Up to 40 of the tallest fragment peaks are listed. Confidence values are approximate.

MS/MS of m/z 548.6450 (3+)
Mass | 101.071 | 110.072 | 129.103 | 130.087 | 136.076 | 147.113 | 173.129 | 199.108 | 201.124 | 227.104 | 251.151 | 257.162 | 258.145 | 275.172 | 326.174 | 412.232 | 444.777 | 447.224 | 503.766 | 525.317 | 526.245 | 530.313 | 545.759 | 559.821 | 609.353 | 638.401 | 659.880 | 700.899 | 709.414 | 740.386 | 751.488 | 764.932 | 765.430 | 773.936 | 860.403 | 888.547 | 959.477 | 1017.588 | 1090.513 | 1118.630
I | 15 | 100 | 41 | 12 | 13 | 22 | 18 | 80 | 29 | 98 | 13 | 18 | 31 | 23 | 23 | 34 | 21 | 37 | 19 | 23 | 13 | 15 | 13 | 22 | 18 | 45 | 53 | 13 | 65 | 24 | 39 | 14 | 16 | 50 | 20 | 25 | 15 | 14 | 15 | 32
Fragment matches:
y1: 147.113
y2: 275.172
y3: 412.232
y4: 525.317
y5: 638.401
y6: 751.488
y7: 888.547
y7²⁺: 444.777
y8: 1017.588
y9: 1118.630
y9²⁺: 559.821
y10²⁺: 609.353
y11²⁺: 659.880
y12²⁺: 709.414
y13²⁺: 773.936
b2: 227.104
b3: 326.174
b8²⁺: 447.224
b9²⁺: 503.766
y1-H2O: 129.103
y1-NH3: 130.087
y2-H2O: 257.162
y2-NH3: 258.145
y12-NH3²⁺: 700.899
y13-H2O²⁺: 764.932
y13-NH3²⁺: 765.430
a2: 199.108
internal-VT-CO: 173.129
internal-VT: 201.124
internal-HL: 251.151
Q immonium: 101.071
H immonium: 110.072
Call: PEVTVTEHLLLHQK, almost certain, 99%
Mods: none
Calculated mass: 1642.9043 Da
Mass error: +5.4 ppm
Intensity explained: 89%
Cleavages seen: 13 of 13
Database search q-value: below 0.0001
Source protein: Fructose-1,6-bisphosphatase class 1 (fbp, Q72AZ9)
Location: 2-15
Measured neutral mass: 1642.913 Da

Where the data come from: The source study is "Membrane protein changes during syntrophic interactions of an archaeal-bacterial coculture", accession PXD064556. The study's record names Nitratidesulfovibrio vulgaris str. Hildenborough and Methanococcus maripaludis S2. Experimental condition: material: whole cells; medium: CCMA medium, anaerobic, 37 °C; time: stationary phase. Proteolysis was carried out with trypsin. Spectra from Orbitrap Exploris 480, fragmentation method HCD.